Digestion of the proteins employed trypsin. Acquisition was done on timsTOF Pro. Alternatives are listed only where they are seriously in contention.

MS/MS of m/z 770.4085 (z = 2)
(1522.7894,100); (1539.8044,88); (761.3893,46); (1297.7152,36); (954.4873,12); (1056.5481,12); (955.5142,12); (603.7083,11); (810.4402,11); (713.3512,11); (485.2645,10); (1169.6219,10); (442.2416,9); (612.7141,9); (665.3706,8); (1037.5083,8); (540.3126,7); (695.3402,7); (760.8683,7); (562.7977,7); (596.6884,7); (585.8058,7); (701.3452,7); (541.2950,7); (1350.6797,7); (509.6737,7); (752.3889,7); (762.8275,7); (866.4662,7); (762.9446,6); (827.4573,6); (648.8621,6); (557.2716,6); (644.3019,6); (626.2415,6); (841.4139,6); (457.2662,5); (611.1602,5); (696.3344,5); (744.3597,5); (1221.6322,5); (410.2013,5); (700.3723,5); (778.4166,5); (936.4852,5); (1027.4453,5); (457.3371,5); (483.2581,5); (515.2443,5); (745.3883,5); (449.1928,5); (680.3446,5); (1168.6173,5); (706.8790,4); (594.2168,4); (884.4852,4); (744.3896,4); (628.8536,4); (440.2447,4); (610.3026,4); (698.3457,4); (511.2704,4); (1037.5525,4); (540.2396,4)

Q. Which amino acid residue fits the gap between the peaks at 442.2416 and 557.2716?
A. Difference 115.0300, in line with aspartate (D) (residue mass 115.0269).

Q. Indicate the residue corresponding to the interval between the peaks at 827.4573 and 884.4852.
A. The distance between the peaks is 57.0279, which fits the residue mass of glycine (G), 57.0215.

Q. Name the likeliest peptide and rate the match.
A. QDKLTLQGVDASHK, probability 99%

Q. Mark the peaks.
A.
- 442.2416: y4
- 485.2645: b4
- 540.2396: y5-NH3
- 557.2716: y5
- 648.8621: y12²⁺
- 695.3402: y7-H2O
- 696.3344: y7-NH3
- 713.3512: y7
- 761.3893: parent-H2O²⁺
- 810.4402: b7-NH3
- 827.4573: b7
- 841.4139: y8
- 866.4662: b8-H2O
- 884.4852: b8
- 936.4852: y9-H2O
- 954.4873: y9
- 1037.5525: y10-H2O
- 1168.6173: y11
- 1169.6219: b11
- 1539.8044: parent

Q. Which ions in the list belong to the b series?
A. b4, b7, b8 and b11.

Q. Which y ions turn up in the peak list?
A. y4, y5, y7, y8, y9, y11 and y12.